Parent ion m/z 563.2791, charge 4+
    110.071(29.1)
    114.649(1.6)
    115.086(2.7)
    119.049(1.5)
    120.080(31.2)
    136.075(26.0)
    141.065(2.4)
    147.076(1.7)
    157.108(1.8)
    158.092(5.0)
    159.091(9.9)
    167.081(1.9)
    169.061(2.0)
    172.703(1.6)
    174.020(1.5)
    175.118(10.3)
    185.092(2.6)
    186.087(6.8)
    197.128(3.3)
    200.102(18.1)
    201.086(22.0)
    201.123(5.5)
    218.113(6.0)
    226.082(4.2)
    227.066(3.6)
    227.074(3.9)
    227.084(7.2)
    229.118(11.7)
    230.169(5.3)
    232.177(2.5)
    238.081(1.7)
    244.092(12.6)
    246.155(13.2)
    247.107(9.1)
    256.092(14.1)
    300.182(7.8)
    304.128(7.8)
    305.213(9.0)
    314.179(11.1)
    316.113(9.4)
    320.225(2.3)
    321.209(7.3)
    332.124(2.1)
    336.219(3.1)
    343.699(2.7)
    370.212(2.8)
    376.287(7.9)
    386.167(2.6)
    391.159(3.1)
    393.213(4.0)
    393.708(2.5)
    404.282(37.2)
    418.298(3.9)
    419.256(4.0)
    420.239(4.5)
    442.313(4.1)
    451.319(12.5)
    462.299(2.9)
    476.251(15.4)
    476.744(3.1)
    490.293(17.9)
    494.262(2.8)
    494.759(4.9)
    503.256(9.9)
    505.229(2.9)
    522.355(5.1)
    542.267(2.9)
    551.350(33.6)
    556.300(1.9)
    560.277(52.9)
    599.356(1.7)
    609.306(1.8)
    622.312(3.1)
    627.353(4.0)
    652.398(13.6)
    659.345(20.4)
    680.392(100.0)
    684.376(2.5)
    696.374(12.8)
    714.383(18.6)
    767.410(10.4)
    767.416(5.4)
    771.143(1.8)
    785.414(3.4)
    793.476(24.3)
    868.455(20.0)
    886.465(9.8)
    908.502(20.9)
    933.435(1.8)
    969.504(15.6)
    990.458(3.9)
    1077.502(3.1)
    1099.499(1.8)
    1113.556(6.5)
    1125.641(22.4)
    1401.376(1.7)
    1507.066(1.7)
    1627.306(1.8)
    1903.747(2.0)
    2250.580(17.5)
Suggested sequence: [+304.2071]-NAHSATTWSGQ[-17.0265]YVGGAEAR
ID confidence: 0.70
Other possibilities: something unlisted, 0.30
Neutral mass: 2249.087 Da
Fragment annotation:
110.071: immonium H
136.075: immonium Y
157.108: y1-H2O
158.092: y1-NH3
159.091: immonium W
175.118: y1
186.087: GGA internal
238.081: SGQ[-17.0265]-H2O internal
246.155: y2
256.092: SGQ[-17.0265] internal
305.213: whole tag
314.179: b3(2+)
332.124: GQ[-17.0265]Y internal
393.213: b5(2+)
419.256: b1
462.299: a2
490.293: b2
494.262: b7(2+)
503.256: y5
542.267: y6-H2O
560.277: y6
599.356: a3
627.353: b3
659.345: y7
696.374: b4-H2O
714.383: b4
767.410: b5-H2O
785.414: b5
868.455: b6-H2O
886.465: b6
933.435: y9
969.504: b7-H2O
990.458: y10
1077.502: y11

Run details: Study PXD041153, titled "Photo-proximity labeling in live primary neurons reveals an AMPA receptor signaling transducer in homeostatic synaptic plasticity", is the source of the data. The material is from Rattus norvegicus. Photo-proximity labeling with antibody-conjugated flavin photocatalysts was used in live primary rat neurons to biotinylate and recover proteins near the GluA1 subunit of AMPA receptors. Enriched proteins were quantified by TMT multiplexed proteomics to find interactors, leading to a calcium sensor involved in homeostatic plasticity. Sample conditions: material: primary neurons. Digestion was done with trypsin. Instrument of acquisition: Orbitrap Exploris 480. The peak lists were processed by MaxQuant, which moves fragments of known charge to their 1+ m/z.